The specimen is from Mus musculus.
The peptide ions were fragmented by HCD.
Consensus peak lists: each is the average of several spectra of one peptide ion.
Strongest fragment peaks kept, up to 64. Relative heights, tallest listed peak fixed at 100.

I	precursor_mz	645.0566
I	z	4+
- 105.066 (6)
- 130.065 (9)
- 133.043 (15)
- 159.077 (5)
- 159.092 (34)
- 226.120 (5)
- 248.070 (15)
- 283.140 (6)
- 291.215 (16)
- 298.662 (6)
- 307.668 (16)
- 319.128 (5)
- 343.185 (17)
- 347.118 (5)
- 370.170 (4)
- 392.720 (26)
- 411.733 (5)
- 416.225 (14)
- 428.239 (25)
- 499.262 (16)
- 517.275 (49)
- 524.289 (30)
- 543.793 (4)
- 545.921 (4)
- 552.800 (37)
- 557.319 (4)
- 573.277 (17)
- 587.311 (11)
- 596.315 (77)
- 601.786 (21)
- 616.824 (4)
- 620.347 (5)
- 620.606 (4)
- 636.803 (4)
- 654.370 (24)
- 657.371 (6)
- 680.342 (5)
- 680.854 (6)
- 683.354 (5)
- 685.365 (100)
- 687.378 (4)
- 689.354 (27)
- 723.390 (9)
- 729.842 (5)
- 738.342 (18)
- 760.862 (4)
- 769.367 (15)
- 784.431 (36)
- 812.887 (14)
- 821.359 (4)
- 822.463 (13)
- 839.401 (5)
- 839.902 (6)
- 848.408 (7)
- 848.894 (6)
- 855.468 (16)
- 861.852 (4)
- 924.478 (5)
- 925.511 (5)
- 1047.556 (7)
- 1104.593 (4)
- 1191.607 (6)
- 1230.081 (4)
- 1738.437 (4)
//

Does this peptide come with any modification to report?
Yes. Modification(s): an iTRAQ 4-plex tag on the N-terminus, carbamidomethylation on C10, phosphorylation on S17 and an iTRAQ 4-plex tag on K21.

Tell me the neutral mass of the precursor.
2576.197 Da, calculated as (m/z − 1.00728) × 4.

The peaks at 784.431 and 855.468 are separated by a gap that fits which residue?
Observed difference: 71.037. Matching residue: alanine (A). Residue mass: 71.037.

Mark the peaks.
291.22 [y1 +K[iTRAQ4plex]]; 557.32 [y3 +EH]; 654.37 [y4 +P]; 821.36 [y5 +S[Phospho]]; 573.28 [y8^2 +PQV]; 601.79 [y9^2 +G]; 738.34 [y11^2 +WS]; 416.23 [b3 +[iTRAQ4plex]-AAE]; 517.28 [b4 +T]; 685.37 [b6 +PA]; 784.43 [b7 +V]; 855.47 [b8 +A]; 723.39 [y5-H3PO4]; 822.46 [y6-H3PO4]; 411.73 [y6-H3PO4^2]; 1047.56 [y8-H3PO4]; 524.29 [y8-H3PO4^2]; 1104.59 [y9-H3PO4]; 552.80 [y9-H3PO4^2]; 1191.61 [y10-H3PO4]; 689.35 [y11-H3PO4^2]; 769.37 [y12-H3PO4^2]; 812.89 [y13-H3PO4^2]; 848.41 [y14-H3PO4^2]; 499.26 [b4-H2O]; 596.32 [b5-H2O]; 924.48 [b9-H2O]; 657.37 [a6]; 159.08 [internal AS]; 226.12 [internal PQ]; 248.07 [internal SC[Carbamidomethyl]]; 283.14 [internal GPQ]; 347.12 [internal C[Carbamidomethyl]W]; 370.17 [internal SGPQ]; 133.04 [Imm-C(cam)]; 159.09 [Imm-W]

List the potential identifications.
[iTRAQ4plex]-AAETPAVASC[Carbamidomethyl]WSGPQVS[Phospho]PEHK[iTRAQ4plex] [0.99]

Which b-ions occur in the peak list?
b3, b4, b6, b7 and b8.